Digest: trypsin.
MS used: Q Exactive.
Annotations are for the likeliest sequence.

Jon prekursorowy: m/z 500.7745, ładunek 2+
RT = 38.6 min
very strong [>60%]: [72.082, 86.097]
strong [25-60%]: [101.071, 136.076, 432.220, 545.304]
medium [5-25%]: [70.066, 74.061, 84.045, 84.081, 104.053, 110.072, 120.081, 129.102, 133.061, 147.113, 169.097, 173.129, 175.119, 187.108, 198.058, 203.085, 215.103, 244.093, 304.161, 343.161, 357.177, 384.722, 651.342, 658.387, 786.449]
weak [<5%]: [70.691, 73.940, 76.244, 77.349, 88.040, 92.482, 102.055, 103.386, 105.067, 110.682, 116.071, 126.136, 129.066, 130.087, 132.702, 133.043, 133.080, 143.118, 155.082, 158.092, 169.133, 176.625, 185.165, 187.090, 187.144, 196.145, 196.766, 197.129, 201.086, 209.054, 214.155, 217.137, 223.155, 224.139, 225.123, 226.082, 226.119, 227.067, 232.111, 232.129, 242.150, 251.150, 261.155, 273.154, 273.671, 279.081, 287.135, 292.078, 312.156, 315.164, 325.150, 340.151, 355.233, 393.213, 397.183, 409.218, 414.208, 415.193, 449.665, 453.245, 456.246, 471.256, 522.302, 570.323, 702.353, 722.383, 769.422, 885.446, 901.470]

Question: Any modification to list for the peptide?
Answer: No.

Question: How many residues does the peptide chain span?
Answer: 8 residues.

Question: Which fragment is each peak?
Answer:
72.082: immonium V
86.097: immonium L/I
545.304: y4
101.071: immonium Q
432.220: y3
658.387: y5
343.161: b3
175.119: y1
215.103: b2
187.108: a2
244.093: int(DQ)
84.045: immonium E-H2O
304.161: y2
384.722: y6-H2O^2+
786.449: y6
357.177: int(DQL)
242.150: int(QL)
901.470: y7
769.422: y6-NH3
415.193: y3-NH3
456.246: b4
214.155: int(QL-CO)
102.055: immonium E
88.040: immonium D
325.150: b3-H2O
414.208: y3-H2O
355.233: int(QLL)
315.164: a3
158.092: y1-NH3
287.135: y2-NH3
273.154: y4^2+

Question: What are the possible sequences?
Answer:
#1 VDQLLQER: 99%

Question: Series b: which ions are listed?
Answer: b2, b3 and b4.

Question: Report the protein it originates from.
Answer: Sulfotransferase (sult3st1, A0A8C4E6I1), residues 264 to 271.

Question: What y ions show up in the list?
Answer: y1, y2, y3, y4, y5, y6 and y7.

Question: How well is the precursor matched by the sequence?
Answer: The calculated value is m/z 500.7747, and the resulting error is -0.5 ppm.